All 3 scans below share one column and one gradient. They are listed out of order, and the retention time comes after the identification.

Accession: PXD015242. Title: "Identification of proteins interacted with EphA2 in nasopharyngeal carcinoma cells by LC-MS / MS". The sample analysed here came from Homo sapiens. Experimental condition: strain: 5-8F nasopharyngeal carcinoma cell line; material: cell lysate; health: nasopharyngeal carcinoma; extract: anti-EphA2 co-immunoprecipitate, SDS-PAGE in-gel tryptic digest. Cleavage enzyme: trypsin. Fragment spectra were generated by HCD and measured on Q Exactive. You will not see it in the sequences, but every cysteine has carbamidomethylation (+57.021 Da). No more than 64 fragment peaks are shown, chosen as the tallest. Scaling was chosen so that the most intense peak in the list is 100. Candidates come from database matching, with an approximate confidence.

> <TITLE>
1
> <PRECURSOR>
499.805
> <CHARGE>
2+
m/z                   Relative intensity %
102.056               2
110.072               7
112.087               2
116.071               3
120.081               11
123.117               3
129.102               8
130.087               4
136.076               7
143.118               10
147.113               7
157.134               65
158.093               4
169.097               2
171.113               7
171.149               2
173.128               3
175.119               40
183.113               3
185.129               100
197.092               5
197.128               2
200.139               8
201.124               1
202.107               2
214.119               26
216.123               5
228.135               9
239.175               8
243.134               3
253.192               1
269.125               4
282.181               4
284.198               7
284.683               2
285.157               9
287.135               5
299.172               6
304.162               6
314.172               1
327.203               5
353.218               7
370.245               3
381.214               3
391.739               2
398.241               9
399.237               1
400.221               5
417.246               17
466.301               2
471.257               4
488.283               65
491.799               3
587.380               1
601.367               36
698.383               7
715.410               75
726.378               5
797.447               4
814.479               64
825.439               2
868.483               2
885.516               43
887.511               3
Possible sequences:
  IAVNIALER - near certain, 99%
Matched peaks:
immonium E 102.056
immonium R-NH3 112.087
AV-CO internal 143.118
a2 157.134
y1-NH3 158.093
AV internal 171.113
y1 175.119
b2 185.129
NI-CO internal 200.139
VN internal 214.119
NI internal 228.135
LE internal 243.134
b3 284.198
AVN internal 285.157
y2-NH3 287.135
NIA internal 299.172
y2 304.162
ALE internal 314.172
VNI internal 327.203
a4 370.245
b4-NH3 381.214
b4 398.241
y3-H2O 399.237
y3-NH3 400.221
y3 417.246
y4-NH3 471.257
y4 488.283
y5 601.367
y6-NH3 698.383
y6 715.410
y7-NH3 797.447
y7 814.479
y8-NH3 868.483
y8 885.516
Eluted at 27.2 min

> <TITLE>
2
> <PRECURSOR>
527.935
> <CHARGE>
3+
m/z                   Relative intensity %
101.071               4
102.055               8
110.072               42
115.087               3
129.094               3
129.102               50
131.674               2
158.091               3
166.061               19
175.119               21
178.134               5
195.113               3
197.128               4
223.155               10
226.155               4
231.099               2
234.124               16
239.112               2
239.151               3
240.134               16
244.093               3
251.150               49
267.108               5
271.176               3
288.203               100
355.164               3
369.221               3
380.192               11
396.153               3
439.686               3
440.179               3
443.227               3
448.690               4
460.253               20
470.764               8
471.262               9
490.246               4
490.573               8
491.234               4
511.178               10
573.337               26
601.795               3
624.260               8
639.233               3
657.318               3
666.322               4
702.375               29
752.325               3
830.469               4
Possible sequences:
  LHEEDQKEIGDLR - near certain, 99%
Matched peaks:
immonium Q 101.071
immonium E 102.055
immonium H 110.072
y1-NH3 158.091
y1 175.119
a2 223.155
HE-CO internal 239.112
DQ internal 244.093
b2 251.150
HE internal 267.108
y2-NH3 271.176
y2 288.203
b3 380.192
HEE internal 396.153
y4-NH3 443.227
y4 460.253
y8-H2O 2+ 470.764
y8-NH3 2+ 471.262
HEED internal 511.178
y5 573.337
y10 2+ 601.795
b5 624.260
y11-H2O 2+ 657.318
y11 2+ 666.322
y6 702.375
b6 752.325
y7 830.469
Eluted at 16.1 min

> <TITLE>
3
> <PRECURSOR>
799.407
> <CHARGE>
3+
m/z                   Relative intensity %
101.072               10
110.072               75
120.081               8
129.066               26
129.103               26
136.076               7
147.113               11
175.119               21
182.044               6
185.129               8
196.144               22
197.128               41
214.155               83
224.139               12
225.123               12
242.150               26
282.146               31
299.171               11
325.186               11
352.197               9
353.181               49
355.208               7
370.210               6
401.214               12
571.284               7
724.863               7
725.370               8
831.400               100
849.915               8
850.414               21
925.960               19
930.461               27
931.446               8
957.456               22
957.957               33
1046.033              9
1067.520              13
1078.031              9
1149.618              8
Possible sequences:
  QIGAISQGM[+15.9949]SVQLHVPYSEHAK - near certain, 99%
Matched peaks:
a1 101.072
immonium H 110.072
GA internal 129.066
y1-H2O 129.103
immonium Y 136.076
y1 147.113
AI internal 185.129
VP internal 197.128
a2 214.155
b2-H2O 224.139
b2-NH3 225.123
b2 242.150
b3-NH3 282.146
b3 299.171
b4-H2O 352.197
b4-NH3 353.181
y3 355.208
b4 370.210
y5 571.284
b14-H2O 2+ 724.863
b14-NH3 2+ 725.370
y7 831.400
y15 2+ 849.915
y8 930.461
y17 2+ 957.456
y17 2+ isotope 957.957
y20-CH4SO 2+ 1046.033
y9 1067.520
y20 2+ 1078.031
Eluted at 25.8 min